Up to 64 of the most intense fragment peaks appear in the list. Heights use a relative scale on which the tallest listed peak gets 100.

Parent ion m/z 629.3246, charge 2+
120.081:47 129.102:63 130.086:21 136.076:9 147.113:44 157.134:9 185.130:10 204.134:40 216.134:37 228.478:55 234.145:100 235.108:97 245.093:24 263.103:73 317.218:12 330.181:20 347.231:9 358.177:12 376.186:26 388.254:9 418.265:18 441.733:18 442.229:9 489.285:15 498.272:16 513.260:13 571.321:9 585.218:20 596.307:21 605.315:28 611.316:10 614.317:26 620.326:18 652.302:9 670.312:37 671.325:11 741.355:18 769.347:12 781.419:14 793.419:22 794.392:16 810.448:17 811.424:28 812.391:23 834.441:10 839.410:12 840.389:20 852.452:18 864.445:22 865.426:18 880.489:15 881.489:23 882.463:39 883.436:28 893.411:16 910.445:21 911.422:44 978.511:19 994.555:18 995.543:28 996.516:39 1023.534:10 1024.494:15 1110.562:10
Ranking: no peptide assigned
Observed mass: 1256.635 Da

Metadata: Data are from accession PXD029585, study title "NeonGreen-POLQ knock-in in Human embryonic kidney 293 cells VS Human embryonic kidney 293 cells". The sample was prepared from Homo sapiens. Proteolytic enzyme: trypsin. Which instrument and fragmentation? Orbitrap Exploris 480 and HCD.